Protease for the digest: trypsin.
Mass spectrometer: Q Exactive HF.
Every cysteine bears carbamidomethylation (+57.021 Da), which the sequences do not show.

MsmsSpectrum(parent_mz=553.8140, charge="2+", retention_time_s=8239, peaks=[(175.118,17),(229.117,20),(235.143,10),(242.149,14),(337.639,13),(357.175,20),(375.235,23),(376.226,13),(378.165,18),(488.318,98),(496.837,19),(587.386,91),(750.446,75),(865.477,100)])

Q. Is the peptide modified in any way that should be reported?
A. No reportable modification.

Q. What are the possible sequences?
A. AGLDYVILSR
Probability correct: 0.99

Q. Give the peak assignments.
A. y1 at 175.118; y3 at 375.235; y4 at 488.318; y5 at 587.386; y6 at 750.446; y7 at 865.477; b3 at 242.149; b4 at 357.175; int LD at 229.117; int DYV at 378.165

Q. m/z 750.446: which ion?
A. The peak at m/z 750.446 is the ion y6, which here means the last 6 residues (YVILSR), charge 1+.